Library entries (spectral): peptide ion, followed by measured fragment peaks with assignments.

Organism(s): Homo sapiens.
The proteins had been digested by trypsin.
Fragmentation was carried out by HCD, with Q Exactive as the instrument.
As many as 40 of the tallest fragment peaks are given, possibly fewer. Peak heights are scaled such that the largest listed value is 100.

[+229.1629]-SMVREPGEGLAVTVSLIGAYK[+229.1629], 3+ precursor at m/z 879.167
136.08	9	imm Y
138.06	13	?
201.12	8	internal-VT
204.09	8	?
230.17	50	intact tag
248.18	12	?
376.28	46	y1
539.34	38	y2
558.29	13	b8^2
578.29	8	b9-NH3^2
586.80	12	b9^2
610.38	20	y3
629.35	19	?
643.34	31	b10^2
664.86	15	?
667.40	100	y4
678.86	58	b11^2
714.40	10	?
728.39	37	b12^2
756.91	20	?
764.92	10	?
769.91	44	b13-H2O^2
778.92	47	b13^2
780.48	48	y5
815.43	9	b5-NH3
819.44	14	b14-H2O^2
828.45	18	b14^2
862.96	47	b15-H2O^2
871.97	35	b15^2
893.56	13	y6
919.51	11	b16-H2O^2
980.60	33	y7
1079.66	8	y8
1155.56	7	b9-NH3
1180.71	8	y9
1257.67	7	?
1328.73	12	a11
1356.71	12	b11
1427.78	10	a12
1455.77	8	b12
Assignment confidence: 0.99

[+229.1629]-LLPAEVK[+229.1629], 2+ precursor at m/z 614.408
120.08	10	?
136.08	5	?
169.10	5	internal-PA
173.15	8	?
175.12	6	?
176.16	4	?
186.15	4	?
187.11	4	?
188.16	6	?
230.17	100	intact tag
248.18	53	?
298.14	8	internal-PAE
315.26	33	a1
342.27	5	?
343.25	89	b1
365.24	4	?
376.28	47	y1
391.75	6	?
392.25	7	?
397.21	4	internal-PAEV
428.34	11	a2
456.34	51	b2
473.33	27	?
475.34	22	y2
561.31	4	?
596.33	4	?
602.30	6	?
604.39	11	y3
605.33	3	?
618.36	5	?
675.43	12	y4
753.47	11	b5
772.48	78	y5
828.40	5	?
852.54	6	b6
885.56	20	y6
1069.68	4	?
1070.69	8	?
1072.69	9	?
1073.69	15	?
Assignment confidence: 0.99

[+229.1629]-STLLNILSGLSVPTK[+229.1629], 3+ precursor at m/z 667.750
183.11	3	internal-LS-H2O
201.12	2	internal-LS
228.13	5	internal-LN
230.17	11	intact tag
240.13	6	internal-LSG-H2O
258.14	2	internal-LSG
287.69	8	y3^2
322.71	5	?
327.17	5	?
359.03	4	?
376.28	22	y1
379.73	7	?
413.76	3	?
418.25	5	b2
422.28	3	?
427.76	2	?
436.28	10	?
477.32	16	y2
487.31	4	?
503.34	3	a3
531.33	23	b3
536.34	2	?
556.37	3	y3-H2O
573.37	6	?
574.38	100	y3
644.42	26	b4
673.44	8	y4
730.47	3	a5
757.46	5	?
758.46	93	b5
760.48	9	y5
843.55	6	a6
870.54	2	?
871.54	39	b6
984.63	10	b7
1017.62	2	y8
1071.66	3	b8
1110.67	3	b9-H2O
1128.68	5	b9
1310.78	5	b11-H2O
Assignment confidence: 0.99

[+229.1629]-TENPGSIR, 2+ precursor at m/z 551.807
155.08	8	internal-PG
156.11	9	?
158.09	20	y1-NH3
173.13	8	internal-SI-CO
175.12	67	y1
176.16	11	?
188.16	8	?
201.12	8	internal-SI
224.10	9	internal-PGS-H2O
230.17	58	intact tag
242.11	14	internal-PGS
248.18	23	?
271.18	10	y2-NH3
287.19	9	?
303.22	9	a1
331.22	19	b1
336.18	9	?
376.28	9	?
385.70	8	?
432.26	9	?
460.26	39	b2
469.28	14	?
512.28	22	y5-NH3
519.29	15	?
529.31	30	y5
542.80	23	p-H2O^2
546.31	16	a3
574.30	100	b3
626.33	12	y6-NH3
643.35	37	y6
728.38	30	b5
772.39	18	y7
787.41	21	a6
797.40	19	b6-H2O
815.41	42	b6
873.45	16	?
927.46	17	?
944.48	56	?
945.48	92	?
948.48	32	?
Assignment confidence: 0.99